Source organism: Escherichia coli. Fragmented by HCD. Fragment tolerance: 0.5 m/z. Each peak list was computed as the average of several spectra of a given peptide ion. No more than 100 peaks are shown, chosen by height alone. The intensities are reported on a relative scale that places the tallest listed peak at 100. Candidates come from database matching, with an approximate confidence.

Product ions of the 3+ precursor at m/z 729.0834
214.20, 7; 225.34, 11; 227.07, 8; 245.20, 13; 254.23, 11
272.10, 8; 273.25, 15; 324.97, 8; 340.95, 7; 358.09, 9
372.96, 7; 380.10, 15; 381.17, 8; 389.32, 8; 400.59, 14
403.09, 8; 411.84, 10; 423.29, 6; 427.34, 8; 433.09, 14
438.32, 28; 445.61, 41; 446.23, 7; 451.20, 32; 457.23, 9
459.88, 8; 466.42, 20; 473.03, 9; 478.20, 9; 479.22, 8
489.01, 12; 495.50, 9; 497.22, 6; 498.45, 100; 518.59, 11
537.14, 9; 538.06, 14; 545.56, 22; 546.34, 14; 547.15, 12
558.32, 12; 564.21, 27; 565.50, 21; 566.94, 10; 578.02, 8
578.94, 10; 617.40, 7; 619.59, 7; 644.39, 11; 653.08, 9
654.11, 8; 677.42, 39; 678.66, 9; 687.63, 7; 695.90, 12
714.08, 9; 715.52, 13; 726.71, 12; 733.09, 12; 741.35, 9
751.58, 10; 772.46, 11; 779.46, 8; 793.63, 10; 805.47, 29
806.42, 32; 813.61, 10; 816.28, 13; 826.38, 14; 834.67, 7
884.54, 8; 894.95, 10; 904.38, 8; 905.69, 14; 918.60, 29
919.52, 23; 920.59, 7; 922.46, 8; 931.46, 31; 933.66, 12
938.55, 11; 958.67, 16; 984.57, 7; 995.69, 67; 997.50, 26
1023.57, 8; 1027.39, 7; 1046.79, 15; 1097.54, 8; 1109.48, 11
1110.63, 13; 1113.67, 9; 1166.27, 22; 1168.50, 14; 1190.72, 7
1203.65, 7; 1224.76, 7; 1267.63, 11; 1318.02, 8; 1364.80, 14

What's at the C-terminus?
Residue: lysine (K).

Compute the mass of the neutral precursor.
The expression (m/z − 1.00728) × 3 evaluates to 2184.228 Da.

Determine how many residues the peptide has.
20 residues in total.

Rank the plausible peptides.
EHLAILQLTGNPM(ox)LTVAL(+6)TK
Confidence in the match: 99%

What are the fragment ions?
438.32  y4
751.58  y7 +LTV
995.69  y9 +PM(ox)
498.45  y9 2+
1267.63  y12 +TGN
451.20  b4
677.42  b6 +IL
805.47  b7 +Q
918.60  b8 +L
459.88  b8 2+
1190.72  b11 +TGN
644.39  b12 2+ +P
423.29  a4

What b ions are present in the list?
b4, b6, b7, b8, b11 and b12.

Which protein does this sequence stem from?
Selenocysteine-specific elongation factor (selB, P14081), residues 94 to 113.

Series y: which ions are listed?
y4, y7, y9 and y12.

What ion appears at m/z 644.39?
The peak at m/z 644.39 is b12 2+: the first 12 residues (EHLAILQLTGNP), charge 2+.